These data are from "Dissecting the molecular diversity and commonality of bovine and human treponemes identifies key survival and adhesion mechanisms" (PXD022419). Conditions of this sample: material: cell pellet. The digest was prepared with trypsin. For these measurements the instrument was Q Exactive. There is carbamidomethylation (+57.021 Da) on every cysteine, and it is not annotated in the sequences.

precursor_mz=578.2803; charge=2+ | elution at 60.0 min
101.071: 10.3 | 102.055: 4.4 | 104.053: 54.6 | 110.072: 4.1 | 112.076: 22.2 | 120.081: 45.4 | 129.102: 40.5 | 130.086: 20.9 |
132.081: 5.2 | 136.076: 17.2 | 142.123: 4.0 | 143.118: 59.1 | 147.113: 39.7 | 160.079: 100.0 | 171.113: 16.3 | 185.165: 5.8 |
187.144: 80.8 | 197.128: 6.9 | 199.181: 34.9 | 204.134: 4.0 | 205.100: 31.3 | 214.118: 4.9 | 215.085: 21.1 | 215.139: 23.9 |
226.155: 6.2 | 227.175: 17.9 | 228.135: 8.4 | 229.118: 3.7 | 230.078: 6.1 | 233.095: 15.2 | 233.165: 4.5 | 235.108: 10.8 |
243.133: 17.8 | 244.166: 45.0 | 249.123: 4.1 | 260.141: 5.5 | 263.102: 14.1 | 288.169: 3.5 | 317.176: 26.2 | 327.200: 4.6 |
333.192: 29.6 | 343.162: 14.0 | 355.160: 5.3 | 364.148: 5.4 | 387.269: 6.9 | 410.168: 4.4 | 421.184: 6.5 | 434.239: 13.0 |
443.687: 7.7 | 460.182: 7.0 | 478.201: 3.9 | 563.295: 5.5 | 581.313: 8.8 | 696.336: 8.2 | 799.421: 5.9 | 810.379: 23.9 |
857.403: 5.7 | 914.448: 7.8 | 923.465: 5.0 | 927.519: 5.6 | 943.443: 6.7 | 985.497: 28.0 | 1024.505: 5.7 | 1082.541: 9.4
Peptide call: MTLNDFTWK
Conf.: 99%
Error: +2.6 ppm; Source protein: ABC transporter permease (FUT82_05585, A0A0B7H1P9); Location: 1-9
Ions assigned: immonium M 104.05, immonium F 120.08, y1-H2O 129.10, y1-NH3 130.09, y1 147.11, a2 205.10, b2-H2O 215.09, b2 233.10, y2 333.19, LND internal 343.16, DFT internal 364.15, y3 434.24, y4-H2O 563.30, y4 581.31, y5 696.34, y6 810.38, y7 923.47, y8 1024.51